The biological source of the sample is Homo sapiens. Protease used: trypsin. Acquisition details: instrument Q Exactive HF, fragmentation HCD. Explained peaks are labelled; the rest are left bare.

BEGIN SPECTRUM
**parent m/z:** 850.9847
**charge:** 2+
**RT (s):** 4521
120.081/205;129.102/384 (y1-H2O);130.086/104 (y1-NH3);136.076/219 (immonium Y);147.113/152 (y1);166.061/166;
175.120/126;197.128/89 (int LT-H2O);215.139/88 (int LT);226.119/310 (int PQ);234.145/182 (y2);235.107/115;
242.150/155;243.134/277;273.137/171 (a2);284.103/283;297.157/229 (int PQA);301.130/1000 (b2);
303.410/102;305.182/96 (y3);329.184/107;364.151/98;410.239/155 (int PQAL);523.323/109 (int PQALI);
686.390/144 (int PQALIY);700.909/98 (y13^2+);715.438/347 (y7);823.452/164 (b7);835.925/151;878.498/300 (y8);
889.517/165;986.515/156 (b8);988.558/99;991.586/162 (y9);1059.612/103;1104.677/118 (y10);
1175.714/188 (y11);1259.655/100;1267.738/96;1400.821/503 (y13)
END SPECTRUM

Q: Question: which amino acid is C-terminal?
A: That is lysine (K).

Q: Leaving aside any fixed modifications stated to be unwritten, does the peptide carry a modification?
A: Modifications to report: none.

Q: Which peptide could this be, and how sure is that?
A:
#1 YHPQALIYPLTVASK, probability 0.90

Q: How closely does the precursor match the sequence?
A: Calculated m/z: 850.9721; error: +14.8 ppm.

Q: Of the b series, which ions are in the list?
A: b2, b7 and b8.

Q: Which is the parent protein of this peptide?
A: Serine/threonine-protein kinase mTOR (MTOR, P42345), residues 1967 to 1981.

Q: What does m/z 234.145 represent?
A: m/z 234.145 is due to y2, that is, the last 2 residues (SK), charge 1+.